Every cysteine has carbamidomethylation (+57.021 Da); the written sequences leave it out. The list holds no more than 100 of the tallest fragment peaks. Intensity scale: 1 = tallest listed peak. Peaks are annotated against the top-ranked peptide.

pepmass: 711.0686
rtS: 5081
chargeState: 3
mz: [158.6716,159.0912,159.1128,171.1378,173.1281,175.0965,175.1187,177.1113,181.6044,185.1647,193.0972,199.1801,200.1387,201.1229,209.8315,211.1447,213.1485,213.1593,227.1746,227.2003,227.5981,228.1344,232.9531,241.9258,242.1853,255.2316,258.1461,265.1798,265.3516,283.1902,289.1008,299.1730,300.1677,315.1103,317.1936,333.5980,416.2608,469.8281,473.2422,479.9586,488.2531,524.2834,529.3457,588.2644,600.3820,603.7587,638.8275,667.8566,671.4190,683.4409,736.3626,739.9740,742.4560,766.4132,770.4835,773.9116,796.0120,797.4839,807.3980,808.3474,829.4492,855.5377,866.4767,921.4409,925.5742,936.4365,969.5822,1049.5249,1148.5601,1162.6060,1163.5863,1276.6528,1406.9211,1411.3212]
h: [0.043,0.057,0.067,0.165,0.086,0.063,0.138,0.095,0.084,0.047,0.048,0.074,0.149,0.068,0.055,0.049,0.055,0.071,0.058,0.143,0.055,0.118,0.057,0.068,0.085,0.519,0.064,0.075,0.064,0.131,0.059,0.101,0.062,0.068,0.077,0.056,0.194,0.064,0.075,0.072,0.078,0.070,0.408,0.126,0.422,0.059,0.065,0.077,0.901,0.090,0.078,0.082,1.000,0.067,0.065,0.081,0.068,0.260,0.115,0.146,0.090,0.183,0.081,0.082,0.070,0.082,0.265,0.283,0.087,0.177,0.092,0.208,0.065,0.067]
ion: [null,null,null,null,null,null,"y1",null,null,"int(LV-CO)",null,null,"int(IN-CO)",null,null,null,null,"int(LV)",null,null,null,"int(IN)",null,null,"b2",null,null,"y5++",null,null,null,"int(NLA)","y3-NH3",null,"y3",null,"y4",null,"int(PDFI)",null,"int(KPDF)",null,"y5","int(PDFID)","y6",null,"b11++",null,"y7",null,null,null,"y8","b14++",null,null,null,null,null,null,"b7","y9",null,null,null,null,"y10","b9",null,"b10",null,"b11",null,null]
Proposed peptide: LKPDFIDGYINLAAALVAAR
Match confidence: 99%
Lower-ranked matches: n/a
PTMs: none
Chemical formula: C99H159N25O27
Theoretical neutral mass: 2130.1837 Da
Matched intensity: 56%
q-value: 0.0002
From protein: UDP-N-acetylglucosamine--peptide N-acetylglucosaminyltransferase 110 kDa subunit (sxc, Q7KJA9)
Position in protein: 147-166
Taxon: Drosophila melanogaster
Order not fixed by the main ion series: L1-K2, P3-D7, G8-Y9

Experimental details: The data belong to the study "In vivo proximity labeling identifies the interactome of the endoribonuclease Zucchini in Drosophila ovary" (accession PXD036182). The sample was prepared from Drosophila melanogaster. Conditions of this sample: material: ovary; extract: streptavidin-enriched biotinylated peptides. Proteins were digested with trypsin. Tandem mass spectra were obtained on Orbitrap Eclipse by means of HCD fragmentation.